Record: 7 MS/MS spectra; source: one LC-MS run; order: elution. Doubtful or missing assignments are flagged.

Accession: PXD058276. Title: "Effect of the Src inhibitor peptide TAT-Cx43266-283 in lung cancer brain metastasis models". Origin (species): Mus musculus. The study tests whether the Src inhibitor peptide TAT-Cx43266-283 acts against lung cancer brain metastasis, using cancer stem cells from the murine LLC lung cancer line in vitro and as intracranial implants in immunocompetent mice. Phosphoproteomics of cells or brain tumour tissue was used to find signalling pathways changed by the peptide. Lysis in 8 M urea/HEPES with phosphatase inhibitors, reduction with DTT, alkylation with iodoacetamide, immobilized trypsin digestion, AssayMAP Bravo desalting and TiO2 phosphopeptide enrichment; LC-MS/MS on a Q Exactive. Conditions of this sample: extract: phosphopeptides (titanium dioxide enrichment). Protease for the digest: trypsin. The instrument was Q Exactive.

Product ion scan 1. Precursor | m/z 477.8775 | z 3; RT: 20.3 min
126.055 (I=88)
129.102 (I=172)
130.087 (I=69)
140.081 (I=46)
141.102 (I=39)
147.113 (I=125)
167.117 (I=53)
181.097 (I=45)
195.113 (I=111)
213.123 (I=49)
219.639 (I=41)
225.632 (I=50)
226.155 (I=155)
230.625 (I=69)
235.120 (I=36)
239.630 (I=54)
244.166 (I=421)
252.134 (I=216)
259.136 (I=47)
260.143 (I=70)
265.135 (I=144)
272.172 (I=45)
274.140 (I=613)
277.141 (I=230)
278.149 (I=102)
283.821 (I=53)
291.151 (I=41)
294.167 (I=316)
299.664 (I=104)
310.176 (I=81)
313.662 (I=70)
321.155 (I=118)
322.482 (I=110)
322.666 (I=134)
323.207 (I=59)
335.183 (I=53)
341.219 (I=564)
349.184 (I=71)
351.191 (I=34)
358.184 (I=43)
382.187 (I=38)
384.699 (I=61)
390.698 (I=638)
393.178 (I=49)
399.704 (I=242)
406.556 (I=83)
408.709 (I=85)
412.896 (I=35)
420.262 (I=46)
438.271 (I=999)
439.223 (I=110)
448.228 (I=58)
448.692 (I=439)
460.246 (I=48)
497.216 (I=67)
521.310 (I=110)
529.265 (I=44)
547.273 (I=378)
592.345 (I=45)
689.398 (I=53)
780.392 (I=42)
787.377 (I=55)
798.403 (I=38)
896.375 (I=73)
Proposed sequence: HRPSS(+79.97)PAT(+79.97)PPPK
Confidence in the match: 0.80
Lower-ranked matches: HRPS(+79.97)SPAT(+79.97)PPPK (0.15)
Too few site-determining ions to place the modification firmly.
What each peak is (first sequence):
- y1-H2O, 129.102
- y1-NH3, 130.087
- y1, 147.113
- int(PP-CO), 167.117
- int(PP), 195.113
- y4++, 219.639
- y2-H2O, 226.155
- b4-H2O++, 230.625
- b4++, 239.630
- y2, 244.166
- b5-H3PO4++, 274.140
- b2-NH3, 277.141
- b2, 294.167
- b6-H3PO4++, 322.666
- y3-H2O, 323.207
- y3, 341.219
- b7-H3PO4++, 358.184
- y4-H2O, 420.262
- y4, 438.271
- b8-H3PO4++, 448.692
- b4-H2O, 460.246
- b9-H3PO4++, 497.216
- y5-H3PO4, 521.310
- b5-H3PO4, 547.273
- y6-H3PO4, 592.345
- y7-H3PO4, 689.398
- y7, 787.377
- b8-H3PO4, 896.375

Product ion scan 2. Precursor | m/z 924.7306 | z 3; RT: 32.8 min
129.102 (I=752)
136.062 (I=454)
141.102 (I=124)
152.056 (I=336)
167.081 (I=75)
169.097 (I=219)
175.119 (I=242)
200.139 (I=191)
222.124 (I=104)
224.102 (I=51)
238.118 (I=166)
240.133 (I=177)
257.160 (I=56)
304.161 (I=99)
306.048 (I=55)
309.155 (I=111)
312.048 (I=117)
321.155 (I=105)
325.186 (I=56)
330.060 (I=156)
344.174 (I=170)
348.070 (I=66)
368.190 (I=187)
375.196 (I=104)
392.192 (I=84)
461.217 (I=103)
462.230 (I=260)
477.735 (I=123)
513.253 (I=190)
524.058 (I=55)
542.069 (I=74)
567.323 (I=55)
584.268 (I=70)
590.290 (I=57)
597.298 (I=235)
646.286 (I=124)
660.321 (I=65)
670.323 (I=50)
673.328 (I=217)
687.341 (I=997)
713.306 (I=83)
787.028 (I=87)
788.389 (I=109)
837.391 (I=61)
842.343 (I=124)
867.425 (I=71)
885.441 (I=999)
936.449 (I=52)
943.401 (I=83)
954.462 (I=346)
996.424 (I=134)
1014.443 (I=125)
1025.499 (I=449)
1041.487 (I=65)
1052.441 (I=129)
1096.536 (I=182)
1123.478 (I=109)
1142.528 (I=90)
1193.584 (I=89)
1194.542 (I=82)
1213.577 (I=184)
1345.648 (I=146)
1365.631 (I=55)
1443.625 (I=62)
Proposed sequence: AKPAAQSEEETATS(+79.97)PAAS(+79.97)PTPQSAER
Confidence in the match: 0.90
Lower-ranked matches: AKPAAQSEEETAT(+79.97)SPAAS(+79.97)PTPQSAER (0.05)
Too few site-determining ions to place the modification firmly.
What each peak is (first sequence):
- int(PA-CO), 141.102
- int(PA), 169.097
- y1, 175.119
- b2, 200.139
- int(PAA), 240.133
- y2, 304.161
- y6++, 344.174
- int(PAAQ), 368.190
- y3, 375.196
- y4, 462.230
- y9-H3PO4++, 477.735
- y10-H3PO4++, 513.253
- b6, 567.323
- int(PAAQSE), 584.268
- y5, 590.290
- y12-H3PO4++, 597.298
- y12++, 646.286
- y6, 687.341
- y7, 788.389
- y8-H2O, 867.425
- y8, 885.441
- y9-H3PO4, 954.462
- y10-H3PO4, 1025.499
- b10, 1041.487
- y9, 1052.441
- y11-H3PO4, 1096.536
- y10, 1123.478
- b11, 1142.528
- y12-H3PO4, 1193.584
- b12, 1213.577

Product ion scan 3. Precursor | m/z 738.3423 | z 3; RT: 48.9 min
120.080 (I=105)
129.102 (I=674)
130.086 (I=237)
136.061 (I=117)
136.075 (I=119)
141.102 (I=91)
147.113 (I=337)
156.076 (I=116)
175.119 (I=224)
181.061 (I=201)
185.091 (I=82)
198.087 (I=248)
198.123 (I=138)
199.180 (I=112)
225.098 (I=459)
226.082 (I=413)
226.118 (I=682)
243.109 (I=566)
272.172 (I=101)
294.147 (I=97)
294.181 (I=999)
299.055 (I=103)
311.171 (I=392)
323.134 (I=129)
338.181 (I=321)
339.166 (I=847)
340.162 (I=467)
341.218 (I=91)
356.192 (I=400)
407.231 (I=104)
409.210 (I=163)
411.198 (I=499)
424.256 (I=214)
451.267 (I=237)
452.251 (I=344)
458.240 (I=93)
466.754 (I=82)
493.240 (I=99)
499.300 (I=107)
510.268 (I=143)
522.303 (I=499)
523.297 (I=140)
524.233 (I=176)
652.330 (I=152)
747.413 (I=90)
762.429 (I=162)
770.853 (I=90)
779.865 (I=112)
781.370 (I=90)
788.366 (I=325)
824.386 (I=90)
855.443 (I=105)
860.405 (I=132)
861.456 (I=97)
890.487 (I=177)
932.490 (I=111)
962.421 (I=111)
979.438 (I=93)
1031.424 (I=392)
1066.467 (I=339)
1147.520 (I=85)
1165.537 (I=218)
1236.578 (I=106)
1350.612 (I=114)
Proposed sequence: QNLLAPQNAVSS(+79.97)EEKDDFK
Confidence in the match: 0.75
Lower-ranked matches: QNLLAPQNAVS(+79.97)SEEKDDFK (0.25)
Too few site-determining ions to place the modification firmly.
What each peak is (first sequence):
- imm F, 120.080
- y1-H2O, 129.102
- y1-NH3, 130.086
- y1, 147.113
- int(PQ-CO), 198.123
- b2-H2O, 225.098
- b2-NH3, 226.082
- int(PQ), 226.118
- b2, 243.109
- y2, 294.181
- b3-H2O, 338.181
- b3-NH3, 339.166
- int(PQN), 340.162
- int(NLL), 341.218
- b3, 356.192
- y3, 409.210
- int(APQN), 411.198
- b4-H2O, 451.267
- b4-NH3, 452.251
- int(PQNAV), 510.268
- b5-H2O, 522.303
- y4, 524.233
- y5, 652.330
- b7-H2O, 747.413
- y6, 781.370
- y14-H3PO4++, 788.366
- b8-H2O, 861.456
- b9-H2O, 932.490
- y8-H3PO4, 979.438
- y9-H3PO4, 1066.467
- y10-H3PO4, 1165.537
- y11-H3PO4, 1236.578
- y12-H3PO4, 1350.612

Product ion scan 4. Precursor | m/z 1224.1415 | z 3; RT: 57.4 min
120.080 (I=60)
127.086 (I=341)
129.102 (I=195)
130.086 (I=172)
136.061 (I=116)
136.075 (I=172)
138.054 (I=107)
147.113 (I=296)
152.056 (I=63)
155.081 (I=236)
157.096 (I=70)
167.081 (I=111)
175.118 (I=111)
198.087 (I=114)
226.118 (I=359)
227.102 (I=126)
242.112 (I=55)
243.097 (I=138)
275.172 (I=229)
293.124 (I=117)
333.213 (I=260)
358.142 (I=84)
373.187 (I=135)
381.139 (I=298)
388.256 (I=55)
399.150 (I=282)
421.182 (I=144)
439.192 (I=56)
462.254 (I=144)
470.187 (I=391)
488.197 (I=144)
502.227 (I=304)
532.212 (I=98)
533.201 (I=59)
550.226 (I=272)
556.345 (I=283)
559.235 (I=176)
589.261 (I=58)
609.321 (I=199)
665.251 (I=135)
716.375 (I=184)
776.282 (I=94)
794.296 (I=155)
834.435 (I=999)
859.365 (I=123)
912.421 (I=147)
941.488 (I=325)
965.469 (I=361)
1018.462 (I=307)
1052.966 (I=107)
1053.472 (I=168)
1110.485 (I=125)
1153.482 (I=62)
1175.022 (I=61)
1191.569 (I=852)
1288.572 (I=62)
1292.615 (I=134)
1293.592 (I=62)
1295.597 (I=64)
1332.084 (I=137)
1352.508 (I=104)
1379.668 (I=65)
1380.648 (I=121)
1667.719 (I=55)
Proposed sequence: GPSS(+79.97)QEDESGGLEDS(+79.97)PDRGAC(+57.02)STPEMPQFESVK
Confidence in the match: 0.80
Lower-ranked matches: GPS(+79.97)SQEDESGGLEDS(+79.97)PDRGAC(+57.02)STPEMPQFESVK (0.10); GPSSQEDES(+79.97)GGLEDS(+79.97)PDRGAC(+57.02)STPEMPQFESVK (0.10)
Too few site-determining ions to place the modification firmly.
What each peak is (first sequence):
- imm F, 120.080
- a2, 127.086
- y1-H2O, 129.102
- y1-NH3, 130.086
- y1, 147.113
- b2, 155.081
- int(PQ), 226.118
- int(PE), 227.102
- b3, 242.112
- y3, 333.213
- int(PEM), 358.142
- int(PQF), 373.187
- b5-H3PO4, 439.192
- y4, 462.254
- int(PQFE), 502.227
- int(PQFES), 589.261
- y5, 609.321
- y7, 834.435
- y16++, 912.421
- y8, 965.469
- y18++, 1018.462
- y19-H3PO4++, 1052.966
- y19-H3PO4++ 13C, 1053.472
- y20-H3PO4++, 1110.485
- y10, 1191.569
- y24-H3PO4++, 1288.572
- y11, 1292.615
- y25-H3PO4++, 1332.084

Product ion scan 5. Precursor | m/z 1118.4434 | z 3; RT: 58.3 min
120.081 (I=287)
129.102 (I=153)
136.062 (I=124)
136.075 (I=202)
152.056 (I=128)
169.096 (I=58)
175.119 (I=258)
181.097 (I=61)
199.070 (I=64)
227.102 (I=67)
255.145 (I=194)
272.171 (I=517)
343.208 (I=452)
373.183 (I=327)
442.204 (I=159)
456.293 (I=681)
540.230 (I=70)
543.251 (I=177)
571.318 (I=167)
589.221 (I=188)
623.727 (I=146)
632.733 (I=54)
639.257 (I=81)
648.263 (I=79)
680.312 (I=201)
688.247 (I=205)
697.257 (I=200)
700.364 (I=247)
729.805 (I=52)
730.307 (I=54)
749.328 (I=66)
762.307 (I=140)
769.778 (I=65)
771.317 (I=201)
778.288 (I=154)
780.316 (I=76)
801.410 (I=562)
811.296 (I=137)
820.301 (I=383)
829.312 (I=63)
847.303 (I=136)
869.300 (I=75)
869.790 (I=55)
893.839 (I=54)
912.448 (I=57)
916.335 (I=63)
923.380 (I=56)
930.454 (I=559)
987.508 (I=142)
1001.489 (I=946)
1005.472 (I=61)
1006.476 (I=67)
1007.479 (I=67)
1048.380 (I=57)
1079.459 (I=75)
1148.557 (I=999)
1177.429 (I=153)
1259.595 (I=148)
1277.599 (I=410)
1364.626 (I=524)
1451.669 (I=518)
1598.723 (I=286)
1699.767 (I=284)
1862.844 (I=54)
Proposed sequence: RTDS(+79.97)THS(+79.97)SNESEYTFSSEFAETEDIAPR
Confidence in the match: 0.60
Lower-ranked matches: RTDS(+79.97)THSS(+79.97)NESEYTFSSEFAETEDIAPR (0.25); RTDST(+79.97)HS(+79.97)SNESEYTFSSEFAETEDIAPR (0.05)
Too few site-determining ions to place the modification firmly.
What each peak is (first sequence):
- imm F, 120.081
- imm Y, 136.075
- int(AP), 169.096
- y1, 175.119
- y2-NH3, 255.145
- y2, 272.171
- y3, 343.208
- b3, 373.183
- b4-H3PO4, 442.204
- y4, 456.293
- b5-H3PO4, 543.251
- y5, 571.318
- b10-H3PO4++, 589.221
- b11-H3PO4++, 632.733
- b6-H3PO4, 680.312
- b12-H3PO4++, 697.257
- y6, 700.364
- b6, 778.288
- y7, 801.410
- b14-H3PO4++, 829.312
- b7-H3PO4, 847.303
- b14-H2O++, 869.300
- b14-NH3++, 869.790
- y8-H2O, 912.448
- y8, 930.454
- y9, 1001.489
- b9-H3PO4, 1048.380
- y10, 1148.557
- b10-H3PO4, 1177.429
- y11-H2O, 1259.595
- y11, 1277.599
- y12, 1364.626
- y13, 1451.669
- y14, 1598.723
- y15, 1699.767
- y16, 1862.844

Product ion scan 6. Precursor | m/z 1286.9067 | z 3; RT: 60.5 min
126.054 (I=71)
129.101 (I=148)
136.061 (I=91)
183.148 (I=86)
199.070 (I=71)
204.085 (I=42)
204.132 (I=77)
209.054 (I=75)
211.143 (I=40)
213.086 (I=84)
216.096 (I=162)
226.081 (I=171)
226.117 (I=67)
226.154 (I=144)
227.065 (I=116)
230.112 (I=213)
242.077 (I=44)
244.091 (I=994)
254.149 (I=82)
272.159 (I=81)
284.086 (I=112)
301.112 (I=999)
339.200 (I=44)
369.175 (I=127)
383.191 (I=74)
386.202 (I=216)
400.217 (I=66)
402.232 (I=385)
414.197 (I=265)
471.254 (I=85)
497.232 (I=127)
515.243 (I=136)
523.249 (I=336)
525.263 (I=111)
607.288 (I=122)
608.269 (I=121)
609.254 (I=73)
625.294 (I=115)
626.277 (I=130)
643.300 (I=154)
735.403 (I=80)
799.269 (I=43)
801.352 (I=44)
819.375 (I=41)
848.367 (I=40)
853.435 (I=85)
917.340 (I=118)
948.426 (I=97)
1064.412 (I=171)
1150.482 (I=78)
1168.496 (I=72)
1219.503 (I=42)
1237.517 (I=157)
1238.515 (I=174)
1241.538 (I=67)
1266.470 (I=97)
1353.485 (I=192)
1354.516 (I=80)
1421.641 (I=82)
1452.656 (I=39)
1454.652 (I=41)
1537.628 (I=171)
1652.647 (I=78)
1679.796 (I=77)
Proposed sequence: NEGITQPLPDSPKPM(+15.99)GTDQAIDALSSDFTC(+57.02)SS(+79.97)PTGK
Confidence in the match: 0.85
What each peak is:
- y1-H2O, 129.101
- int(PL-CO), 183.148
- y2, 204.132
- int(PL), 211.143
- int(PD), 213.086
- a2, 216.096
- b2-H2O, 226.081
- int(QP), 226.117
- int(PK), 226.154
- b2-NH3, 227.065
- int(TQ), 230.112
- b2, 244.091
- int(GIT-H2O), 254.149
- int(GIT), 272.159
- b3-NH3, 284.086
- b3, 301.112
- int(QPL), 339.200
- a4, 386.202
- int(GITQ), 400.217
- y4, 402.232
- b4, 414.197
- y5-H3PO4, 471.254
- b5-H2O, 497.232
- b5, 515.243
- int(PDSPK), 525.263
- b6-H2O, 625.294
- b6-NH3, 626.277
- b6, 643.300
- y7-NH3, 799.269
- b8, 853.435
- y8, 917.340
- y9, 1064.412
- y11-H3PO4, 1168.496
- y11, 1266.470
- y12, 1353.485
- y28-H3PO4++, 1454.652
- y14, 1537.628
- y15, 1652.647

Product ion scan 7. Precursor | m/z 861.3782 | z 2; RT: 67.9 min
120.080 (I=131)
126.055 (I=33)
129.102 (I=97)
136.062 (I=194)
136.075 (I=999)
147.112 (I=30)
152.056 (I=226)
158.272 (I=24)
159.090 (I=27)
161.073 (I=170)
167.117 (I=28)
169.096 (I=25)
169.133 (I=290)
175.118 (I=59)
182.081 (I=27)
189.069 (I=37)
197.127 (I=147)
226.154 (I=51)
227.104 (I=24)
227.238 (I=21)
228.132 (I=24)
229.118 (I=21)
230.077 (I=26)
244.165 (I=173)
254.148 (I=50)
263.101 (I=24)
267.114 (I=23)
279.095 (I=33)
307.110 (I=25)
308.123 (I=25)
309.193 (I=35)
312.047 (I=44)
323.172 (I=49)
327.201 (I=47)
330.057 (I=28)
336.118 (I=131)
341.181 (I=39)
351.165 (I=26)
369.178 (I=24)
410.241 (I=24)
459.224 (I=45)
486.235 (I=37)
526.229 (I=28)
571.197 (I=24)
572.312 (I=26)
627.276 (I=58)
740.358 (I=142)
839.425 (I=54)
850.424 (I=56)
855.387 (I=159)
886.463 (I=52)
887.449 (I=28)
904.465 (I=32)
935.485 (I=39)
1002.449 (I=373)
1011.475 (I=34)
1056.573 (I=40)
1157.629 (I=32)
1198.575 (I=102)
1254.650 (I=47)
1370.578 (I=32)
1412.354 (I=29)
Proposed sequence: GMYDGPVFDLTTT(+79.97)PK
Confidence in the match: 0.95
What each peak is:
- imm F, 120.080
- y1-H2O, 129.102
- imm Y, 136.075
- y1, 147.112
- a2, 161.073
- int(PV-CO), 169.133
- b2, 189.069
- int(PV), 197.127
- y2-H2O, 226.154
- int(DL), 229.118
- y2, 244.165
- int(GPV), 254.148
- int(FD), 263.101
- y3-H3PO4, 327.201
- int(YDG), 336.118
- int(DGPV), 369.178
- int(PVFD), 459.224
- y4, 526.229
- int(PVFDL), 572.312
- y5, 627.276
- y6, 740.358
- y7, 855.387
- y8-H3PO4, 904.465
- y8, 1002.449
- y11-H3PO4, 1157.629
- y10, 1198.575